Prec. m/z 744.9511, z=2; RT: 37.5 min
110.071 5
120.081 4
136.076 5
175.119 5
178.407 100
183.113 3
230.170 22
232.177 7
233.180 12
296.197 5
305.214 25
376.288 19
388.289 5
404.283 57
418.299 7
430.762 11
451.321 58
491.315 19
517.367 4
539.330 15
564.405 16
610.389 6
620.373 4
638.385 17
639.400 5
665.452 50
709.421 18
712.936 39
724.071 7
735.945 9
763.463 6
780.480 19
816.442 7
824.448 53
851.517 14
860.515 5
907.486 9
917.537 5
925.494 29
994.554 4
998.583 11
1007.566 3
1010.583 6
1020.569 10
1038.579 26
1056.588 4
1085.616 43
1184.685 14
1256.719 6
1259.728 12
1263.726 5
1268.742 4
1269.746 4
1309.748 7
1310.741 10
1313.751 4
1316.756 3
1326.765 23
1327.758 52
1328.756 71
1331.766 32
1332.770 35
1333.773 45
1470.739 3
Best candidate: (tmtpro)-VSFADTIK(tmtpro) (prob. 99%)
Molecular formula: C56[13C]14H115N11[15N]4O19
Theoretical neutral mass: 1487.8845 Da
Explained intensity: 46%
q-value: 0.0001
Measured neutral mass: 1487.888 Da
Residues whose order the peaks leave open: none
Assignments: 451.321 = y1; 564.405 = y2; 665.452 = y3; 780.480 = y4; 851.517 = y5; 998.583 = y6; 1085.616 = y7; 404.283 = b1; 491.315 = b2; 638.385 = b3; 709.421 = b4; 824.448 = b5; 925.494 = b6; 1038.579 = b7; 620.373 = b3-H2O; 907.486 = b6-H2O; 1020.569 = b7-H2O; 376.288 = a1; 610.389 = a3; 1010.583 = a7; 735.945 = precursor-H2O++; 120.081 = immonium F; 305.214 = tag ion

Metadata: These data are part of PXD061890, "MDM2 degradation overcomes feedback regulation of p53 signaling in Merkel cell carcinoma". Sample source (organism): Homo sapiens. Digestion enzyme: trypsin. Instrument: Orbitrap Fusion Lumos; fragmentation: HCD.